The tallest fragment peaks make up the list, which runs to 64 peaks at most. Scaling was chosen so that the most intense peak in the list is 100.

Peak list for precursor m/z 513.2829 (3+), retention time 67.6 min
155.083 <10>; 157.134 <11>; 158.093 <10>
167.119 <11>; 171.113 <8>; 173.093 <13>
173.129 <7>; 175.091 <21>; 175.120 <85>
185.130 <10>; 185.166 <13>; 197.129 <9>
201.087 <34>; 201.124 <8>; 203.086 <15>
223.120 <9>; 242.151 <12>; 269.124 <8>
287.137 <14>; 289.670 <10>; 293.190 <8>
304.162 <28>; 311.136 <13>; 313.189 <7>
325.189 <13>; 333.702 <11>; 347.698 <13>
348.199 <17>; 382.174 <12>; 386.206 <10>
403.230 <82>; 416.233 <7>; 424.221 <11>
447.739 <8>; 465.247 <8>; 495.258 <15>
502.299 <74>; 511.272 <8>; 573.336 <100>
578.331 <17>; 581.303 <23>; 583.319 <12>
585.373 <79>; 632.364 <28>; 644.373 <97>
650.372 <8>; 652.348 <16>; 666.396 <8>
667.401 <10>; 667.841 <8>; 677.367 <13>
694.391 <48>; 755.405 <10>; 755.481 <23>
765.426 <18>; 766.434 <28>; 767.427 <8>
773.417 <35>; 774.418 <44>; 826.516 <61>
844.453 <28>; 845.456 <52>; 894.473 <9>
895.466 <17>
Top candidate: LAE[Dehydrated]QAAKAEAAVVER, 85% / another sequence or form, 15%
Modified residues: dehydration on E3; Calculated monoisotopic mass: 1536.8260 Da; Mass error: +0.6 ppm; Explained intensity: 58%; From protein: Uncharacterized protein (CHLRE_17g707900v5, A8IR98); Organism: Chlamydomonas reinhardtii; Precursor neutral mass: 1536.827 Da; Residues whose order the peaks leave open: L1-A2, E3-Q4, A6-K7
Peak identities: 573.336 -> y5; 644.373 -> y6; 175.120 -> y1; 403.230 -> y3; 502.299 -> y4; 694.391 -> b7; 773.417 -> y7; 201.087 -> int. AE; 304.162 -> y2; 844.453 -> y8; 765.426 -> b8; 495.258 -> b5; 287.137 -> y2-NH3; 173.093 -> int. AE-CO; 347.698 -> b7 2+; 311.136 -> int. AE[Dehydrated]Q; 677.367 -> y13 2+; 382.174 -> int. AE[Dehydrated]QA; 242.151 -> int. AAV; 167.119 -> b2-H2O; 424.221 -> b4; 157.134 -> a2; 158.093 -> y1-NH3; 185.130 -> b2; 755.405 -> y7-H2O; 386.206 -> y3-NH3; 894.473 -> b9; 666.396 -> a7; 171.113 -> int. AV; 447.739 -> b9 2+

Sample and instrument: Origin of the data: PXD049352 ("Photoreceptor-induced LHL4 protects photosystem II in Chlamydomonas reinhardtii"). organism=Chlamydomonas reinhardtii. Protein digestion was performed with trypsin. The mass spectrometer used for acquisition was Orbitrap Exploris 480.